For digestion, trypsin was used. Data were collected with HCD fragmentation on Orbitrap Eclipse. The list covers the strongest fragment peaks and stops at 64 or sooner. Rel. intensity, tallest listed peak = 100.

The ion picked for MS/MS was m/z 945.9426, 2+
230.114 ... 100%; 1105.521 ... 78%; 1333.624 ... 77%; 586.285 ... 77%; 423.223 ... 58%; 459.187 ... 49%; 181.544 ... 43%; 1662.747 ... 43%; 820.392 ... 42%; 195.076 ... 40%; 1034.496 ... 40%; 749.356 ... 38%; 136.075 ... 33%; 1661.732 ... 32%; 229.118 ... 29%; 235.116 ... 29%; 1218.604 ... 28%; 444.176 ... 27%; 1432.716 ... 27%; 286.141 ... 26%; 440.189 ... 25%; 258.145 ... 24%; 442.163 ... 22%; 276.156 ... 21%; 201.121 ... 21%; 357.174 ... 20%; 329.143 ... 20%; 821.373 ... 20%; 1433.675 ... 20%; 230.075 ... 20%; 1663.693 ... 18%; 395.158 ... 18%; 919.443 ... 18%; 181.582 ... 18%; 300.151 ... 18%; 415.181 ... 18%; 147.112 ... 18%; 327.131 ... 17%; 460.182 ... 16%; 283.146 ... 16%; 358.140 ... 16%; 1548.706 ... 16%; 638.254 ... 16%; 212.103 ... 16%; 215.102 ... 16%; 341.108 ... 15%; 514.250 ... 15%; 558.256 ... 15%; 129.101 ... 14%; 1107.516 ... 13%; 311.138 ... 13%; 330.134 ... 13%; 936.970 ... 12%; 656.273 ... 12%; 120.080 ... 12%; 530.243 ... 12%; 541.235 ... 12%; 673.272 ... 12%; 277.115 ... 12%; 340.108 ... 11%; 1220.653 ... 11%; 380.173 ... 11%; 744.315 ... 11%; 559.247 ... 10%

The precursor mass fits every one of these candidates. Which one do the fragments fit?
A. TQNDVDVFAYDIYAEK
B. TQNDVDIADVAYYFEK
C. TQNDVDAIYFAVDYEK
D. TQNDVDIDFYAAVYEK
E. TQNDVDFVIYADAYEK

It is B, TQNDVDIADVAYYFEK. b and y ions with a match: 9 for A, 16 for B, 11 for C, 10 for D and 9 for E.

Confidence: very high
Fragment annotation: y1 +K 147.112; y2 +E 276.156; y3 +F 423.223; y4 +Y 586.285; y5 +Y 749.356; y6 +A 820.392; y7 +V 919.443; y8 +D 1034.496; y9 +A 1105.521; y10 +I 1218.604; y11 +D 1333.624; y12 +V 1432.716; b2 +TQ 230.114; b4 +ND 459.187; b5 +V 558.256; b6 +D 673.272; y1-H2O 129.101; y2-H2O 258.145; b2-H2O 212.103; b3-NH3 327.131; b4-NH3 442.163; b5-NH3 541.235; int(DV) 215.102; int(DI) 229.118; int(ND) 230.075; int(YF-CO) 283.146; int(ADV) 286.141; int(YF) 311.138; int(NDV) 329.143; int(DIAD) 415.181; int(NDVD) 444.176; imm(F) 120.080; imm(Y) 136.075